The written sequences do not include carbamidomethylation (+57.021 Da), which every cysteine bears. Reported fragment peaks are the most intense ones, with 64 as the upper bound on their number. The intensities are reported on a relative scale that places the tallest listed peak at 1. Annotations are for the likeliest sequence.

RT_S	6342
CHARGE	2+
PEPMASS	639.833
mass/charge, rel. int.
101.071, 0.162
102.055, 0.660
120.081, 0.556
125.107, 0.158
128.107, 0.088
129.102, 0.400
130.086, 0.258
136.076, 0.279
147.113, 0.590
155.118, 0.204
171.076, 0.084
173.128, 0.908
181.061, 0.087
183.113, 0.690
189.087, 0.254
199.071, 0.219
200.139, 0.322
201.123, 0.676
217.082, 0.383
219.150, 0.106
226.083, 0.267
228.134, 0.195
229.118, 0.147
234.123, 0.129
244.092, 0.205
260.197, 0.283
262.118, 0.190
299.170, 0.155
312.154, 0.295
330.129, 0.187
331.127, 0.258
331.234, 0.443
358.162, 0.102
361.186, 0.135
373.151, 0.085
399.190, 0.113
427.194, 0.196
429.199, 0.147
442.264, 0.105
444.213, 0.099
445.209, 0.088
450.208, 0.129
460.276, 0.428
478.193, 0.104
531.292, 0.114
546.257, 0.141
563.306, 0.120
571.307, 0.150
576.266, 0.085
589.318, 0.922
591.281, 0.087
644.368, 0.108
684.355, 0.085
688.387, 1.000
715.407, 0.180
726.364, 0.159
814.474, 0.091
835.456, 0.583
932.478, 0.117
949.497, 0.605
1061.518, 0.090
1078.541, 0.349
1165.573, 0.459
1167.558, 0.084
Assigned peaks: 147.113 (y1+); 260.197 (y2+); 331.234 (y3+); 460.276 (y4+); 589.318 (y5+); 688.387 (y6+); 835.456 (y7+); 949.497 (y8+); 1078.541 (y9+); 1165.573 (y10+); 201.123 (b2+); 444.213 (b4+); 591.281 (b5+); 129.102 (y1-H2O+); 130.086 (y1-NH3+); 442.264 (y4-H2O+); 571.307 (y5-H2O+); 932.478 (y8-NH3+); 1061.518 (y9-NH3+); 183.113 (b2-H2O+); 312.154 (b3-H2O+); 173.128 (a2+); 189.087 (SE-CO internal); 199.071 (SE-H2O internal); 217.082 (SE internal); 226.083 (EN-H2O internal); 229.118 (VE internal); 234.123 (NF-CO internal); 244.092 (EN internal); 262.118 (NF internal); 330.129 (EEA internal); 331.127 (SEN internal); 358.162 (VEE internal); 361.186 (NFV internal); 429.199 (VEEA internal); 478.193 (SENF internal); 102.055 (E immonium); 120.081 (F immonium)
Proposed sequence: LSENFVEEALK
Probability: 99%
Could also be: n/a
Modified residues: none; Chemical formula: C57H91N13O20; Explained intensity: 79%; Cleavages seen: 10 of 10; From protein: Malate:quinone oxidoreductase (mqo, O24913); Location: 170-180; Measured neutral mass: 1277.651 Da

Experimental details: Recorded for this sample: organism: Helicobacter pylori. For digestion, trypsin was used.